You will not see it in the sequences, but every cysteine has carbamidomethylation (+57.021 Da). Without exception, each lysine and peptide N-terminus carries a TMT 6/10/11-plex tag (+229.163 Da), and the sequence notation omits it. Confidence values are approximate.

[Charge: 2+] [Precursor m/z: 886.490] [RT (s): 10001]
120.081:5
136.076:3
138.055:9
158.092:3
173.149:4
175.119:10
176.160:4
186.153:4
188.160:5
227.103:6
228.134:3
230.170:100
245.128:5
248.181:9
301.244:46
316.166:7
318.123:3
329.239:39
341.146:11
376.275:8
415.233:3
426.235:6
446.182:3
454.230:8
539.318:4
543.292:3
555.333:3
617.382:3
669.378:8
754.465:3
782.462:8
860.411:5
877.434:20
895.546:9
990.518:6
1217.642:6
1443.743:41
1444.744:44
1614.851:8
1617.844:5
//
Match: VPENLLPFAVQCR
Reliability: 0.99
Molecular formula: C77[13C]4H131N20[15N]O21S | Bond coverage: 6 of 12 | Precursor neutral mass: 1770.965 Da | Order not fixed by the main ion series: P2-E3, P7-C12
Fragment matches: {"230.170": "tag ion", "301.244": "a1", "1444.744": "y12 iso1", "1443.743": "y12", "329.239": "b1", "877.434": "y7", "341.146": "int PEN", "175.119": "y1", "895.546": "b6", "782.462": "b5", "454.230": "int PENL", "669.378": "b4", "316.166": "int PFA", "1217.642": "y10", "990.518": "y8", "227.103": "int PE", "860.411": "y7-NH3", "120.081": "imm. F", "245.128": "int PF", "446.182": "y3-NH3", "318.123": "y2-NH3", "754.465": "a5", "158.092": "y1-NH3", "228.134": "int NL", "555.333": "b3", "415.233": "int PFAV", "543.292": "int PFAVQ"}

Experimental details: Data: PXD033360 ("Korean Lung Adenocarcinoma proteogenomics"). The sample under study is from Homo sapiens. The sample: material: lung tissue; clinical group: never-smoker lung adenocarcinoma without EGFR or ALK alteration; extract: tryptic peptides, high-pH reversed-phase fraction, global proteome; fraction: 19. Cleavage enzyme: trypsin. MS/MS on Q Exactive, fragmentation by HCD.